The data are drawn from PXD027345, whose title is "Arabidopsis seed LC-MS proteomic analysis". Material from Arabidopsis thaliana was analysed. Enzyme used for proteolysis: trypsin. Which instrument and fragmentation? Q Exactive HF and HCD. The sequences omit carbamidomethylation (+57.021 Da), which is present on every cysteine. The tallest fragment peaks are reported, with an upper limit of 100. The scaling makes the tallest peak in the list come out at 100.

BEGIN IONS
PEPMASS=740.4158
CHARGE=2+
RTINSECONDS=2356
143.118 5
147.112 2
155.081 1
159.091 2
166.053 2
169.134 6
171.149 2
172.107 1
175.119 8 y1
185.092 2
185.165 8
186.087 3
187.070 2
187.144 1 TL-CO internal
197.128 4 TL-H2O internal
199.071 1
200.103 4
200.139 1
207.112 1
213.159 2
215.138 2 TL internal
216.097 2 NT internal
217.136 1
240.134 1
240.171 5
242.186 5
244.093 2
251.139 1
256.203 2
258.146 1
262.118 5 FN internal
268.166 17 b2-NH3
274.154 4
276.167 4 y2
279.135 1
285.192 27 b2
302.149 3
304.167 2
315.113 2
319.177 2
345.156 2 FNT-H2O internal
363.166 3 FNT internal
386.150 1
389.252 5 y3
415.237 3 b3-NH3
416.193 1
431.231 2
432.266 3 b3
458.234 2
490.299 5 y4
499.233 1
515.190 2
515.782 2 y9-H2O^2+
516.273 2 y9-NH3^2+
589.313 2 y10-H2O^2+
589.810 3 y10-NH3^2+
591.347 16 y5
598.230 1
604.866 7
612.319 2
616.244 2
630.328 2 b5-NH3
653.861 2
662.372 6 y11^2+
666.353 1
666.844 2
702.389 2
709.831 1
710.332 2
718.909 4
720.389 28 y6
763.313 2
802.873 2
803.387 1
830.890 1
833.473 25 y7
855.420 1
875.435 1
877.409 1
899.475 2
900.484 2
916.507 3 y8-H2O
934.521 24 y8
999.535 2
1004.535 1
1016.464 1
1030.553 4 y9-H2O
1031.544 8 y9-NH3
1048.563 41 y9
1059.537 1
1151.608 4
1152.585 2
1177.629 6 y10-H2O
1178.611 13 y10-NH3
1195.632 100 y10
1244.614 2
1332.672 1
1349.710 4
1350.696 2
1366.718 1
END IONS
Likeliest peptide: [+43.0058]-IKFNTLETTLTR (prob. 75%) or IK[+43.0058]FNTLETTLTR (prob. 10%)
Too few site-determining ions to place the modification firmly.
Neutral mass: 1478.817 Da